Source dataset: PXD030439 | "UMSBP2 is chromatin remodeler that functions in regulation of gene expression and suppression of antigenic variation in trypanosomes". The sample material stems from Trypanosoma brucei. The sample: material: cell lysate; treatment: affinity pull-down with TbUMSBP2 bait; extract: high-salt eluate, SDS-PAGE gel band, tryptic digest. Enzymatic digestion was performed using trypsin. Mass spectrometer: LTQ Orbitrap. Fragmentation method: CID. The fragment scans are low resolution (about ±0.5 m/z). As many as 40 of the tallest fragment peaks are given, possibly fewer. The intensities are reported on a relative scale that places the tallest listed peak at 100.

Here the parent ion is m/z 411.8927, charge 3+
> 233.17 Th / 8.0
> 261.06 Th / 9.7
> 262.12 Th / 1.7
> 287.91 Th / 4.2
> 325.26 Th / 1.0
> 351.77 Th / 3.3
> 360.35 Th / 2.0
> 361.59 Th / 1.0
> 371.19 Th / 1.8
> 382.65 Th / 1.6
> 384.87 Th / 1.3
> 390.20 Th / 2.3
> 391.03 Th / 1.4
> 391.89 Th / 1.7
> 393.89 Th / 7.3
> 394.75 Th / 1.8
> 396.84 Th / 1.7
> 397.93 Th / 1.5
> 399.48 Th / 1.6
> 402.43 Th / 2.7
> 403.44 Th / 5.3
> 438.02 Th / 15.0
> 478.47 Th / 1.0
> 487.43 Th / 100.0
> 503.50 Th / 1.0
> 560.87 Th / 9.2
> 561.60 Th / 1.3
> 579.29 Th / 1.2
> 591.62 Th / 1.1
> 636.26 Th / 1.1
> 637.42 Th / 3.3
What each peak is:
* 351.77 = y6++
* 438.02 = y8++
* 487.43 = y9++
* 560.87 = y10++
* 261.06 = b2+
* 360.35 = b3+
* 233.17 = a2+
Peptide candidates: {"LFVGDEAQAKR": "fairly confident"}
Chemical formula: C54H88N16O17 | Calculated monoisotopic mass: 1232.6513 Da | Precursor mass error: +4.0 ppm | Intensity explained: 75% | Taxon: Trypanosoma brucei | Order not fixed by the main ion series: G4-D5, E6-R11